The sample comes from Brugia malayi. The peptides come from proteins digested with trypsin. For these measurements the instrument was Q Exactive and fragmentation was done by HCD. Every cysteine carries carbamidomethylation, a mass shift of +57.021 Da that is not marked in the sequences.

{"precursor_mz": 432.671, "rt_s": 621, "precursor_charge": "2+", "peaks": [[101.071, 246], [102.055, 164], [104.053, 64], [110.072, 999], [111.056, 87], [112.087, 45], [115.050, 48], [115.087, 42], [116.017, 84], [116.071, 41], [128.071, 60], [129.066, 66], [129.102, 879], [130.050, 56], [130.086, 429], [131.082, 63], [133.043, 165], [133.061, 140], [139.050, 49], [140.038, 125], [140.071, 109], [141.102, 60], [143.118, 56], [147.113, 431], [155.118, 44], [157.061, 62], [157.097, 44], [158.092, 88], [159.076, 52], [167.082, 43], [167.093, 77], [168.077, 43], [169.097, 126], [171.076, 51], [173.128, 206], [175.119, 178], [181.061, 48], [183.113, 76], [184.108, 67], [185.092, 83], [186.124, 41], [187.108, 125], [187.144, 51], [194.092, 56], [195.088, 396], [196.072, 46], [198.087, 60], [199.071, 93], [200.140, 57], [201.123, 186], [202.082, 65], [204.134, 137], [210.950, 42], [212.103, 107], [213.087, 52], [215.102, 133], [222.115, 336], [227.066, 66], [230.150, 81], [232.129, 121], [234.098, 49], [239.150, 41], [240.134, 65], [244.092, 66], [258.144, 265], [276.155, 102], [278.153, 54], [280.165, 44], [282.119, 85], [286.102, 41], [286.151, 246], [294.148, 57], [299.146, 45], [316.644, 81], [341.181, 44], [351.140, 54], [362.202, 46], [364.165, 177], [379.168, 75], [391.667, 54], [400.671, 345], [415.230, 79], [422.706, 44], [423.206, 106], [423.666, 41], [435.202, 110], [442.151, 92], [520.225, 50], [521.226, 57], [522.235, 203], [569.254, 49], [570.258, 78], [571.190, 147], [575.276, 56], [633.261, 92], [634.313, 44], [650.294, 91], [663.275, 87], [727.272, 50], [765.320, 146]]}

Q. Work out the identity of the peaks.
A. imm. E at 102.055 | imm. M at 104.053 | imm. H at 110.072 | y1-18 at 129.102 | y1-17 at 130.086 | imm. C(cam) at 133.043 | y1 at 147.113 | a2 at 167.093 | b2 at 195.088 | y2-64 at 230.150 | b3 at 282.119 | b5(2+) at 286.102 | y2 at 294.148 | p-64(2+) at 400.671 | p-18(2+) at 423.666 | b4 at 442.151 | b5 at 571.190 | y6-64 at 663.275 | y6 at 727.272

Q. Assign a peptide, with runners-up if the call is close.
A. HGSCEM[Oxidation]K
Confidence: firm, 99%

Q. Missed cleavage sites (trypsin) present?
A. No missed cleavages.

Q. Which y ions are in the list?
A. y1, y2 and y6.

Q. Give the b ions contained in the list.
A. b2, b3, b4 and b5.

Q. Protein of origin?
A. Cahepsin L-like non-peptiedase homolog (Q75PZ6), residues 230 to 236 (shared; other genes: 3).